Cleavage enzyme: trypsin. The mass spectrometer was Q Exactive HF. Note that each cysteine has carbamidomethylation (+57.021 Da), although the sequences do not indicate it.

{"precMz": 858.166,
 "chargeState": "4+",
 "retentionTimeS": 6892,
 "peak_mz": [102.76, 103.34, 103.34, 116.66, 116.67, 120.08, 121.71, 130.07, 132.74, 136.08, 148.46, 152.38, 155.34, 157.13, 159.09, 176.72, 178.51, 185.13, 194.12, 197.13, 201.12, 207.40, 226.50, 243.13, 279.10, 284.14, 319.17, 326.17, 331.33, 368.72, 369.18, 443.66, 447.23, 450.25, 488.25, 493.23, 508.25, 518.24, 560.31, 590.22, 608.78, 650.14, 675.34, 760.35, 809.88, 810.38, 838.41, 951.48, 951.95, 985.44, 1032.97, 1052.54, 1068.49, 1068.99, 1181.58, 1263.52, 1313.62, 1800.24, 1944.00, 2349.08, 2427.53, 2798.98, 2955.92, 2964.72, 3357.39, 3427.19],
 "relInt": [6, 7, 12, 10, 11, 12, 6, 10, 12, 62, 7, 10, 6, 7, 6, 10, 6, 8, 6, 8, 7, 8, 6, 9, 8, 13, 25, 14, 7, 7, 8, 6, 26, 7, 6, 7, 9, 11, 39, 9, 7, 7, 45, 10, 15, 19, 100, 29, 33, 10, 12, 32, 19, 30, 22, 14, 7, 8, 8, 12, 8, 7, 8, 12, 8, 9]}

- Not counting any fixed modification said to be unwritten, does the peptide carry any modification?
  Modifications to report: none.

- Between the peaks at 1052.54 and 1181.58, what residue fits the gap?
  Gap of 129.04 observed, consistent with residue mass 129.04 for glutamate (E).

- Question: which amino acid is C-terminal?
  Arginine (R)

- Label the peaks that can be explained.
  319.17 = y3 +SGR | 447.23 = y4 +Q | 560.31 = y5 +L | 675.34 = y6 +D | 838.41 = y7 +Y | 951.48 = y8 +L | 1052.54 = y9 +T | 1181.58 = y10 +E | 508.25 = b5 | 985.44 = b9 | 493.23 = b9^2 | 1263.52 = b11 +YD | 760.35 = b13^2 +KQ | 809.88 = b14^2 +V | 1032.97 = b17^2 +PWY | 1068.49 = b18^2 +A | 157.13 = int. AL-CO | 185.13 = int. AL | 197.13 = int. VP | 243.13 = int. LE | 279.10 = int. YD | 284.14 = int. PW | 518.24 = int. PWYA | 136.08 = immonium Y | 159.09 = immonium W | 810.38 = b14^2 13C | 1068.99 = b18^2 13C

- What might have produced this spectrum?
  * VAEAHAENYYDKQVPWYALETLYDLQSGR [0.99]

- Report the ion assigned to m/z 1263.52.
  The identity of the m/z 1263.52 peak is b11: the first 11 residues (VAEAHAENYYD), charge 1+.

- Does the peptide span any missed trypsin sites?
  Yes; the enzyme missed 1, after K12.

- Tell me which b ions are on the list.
  b5, b9, b11, b13, b14, b17 and b18.

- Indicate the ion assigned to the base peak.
  The peak at m/z 838.41 is y7: the last 7 residues (YDLQSGR), charge 1+.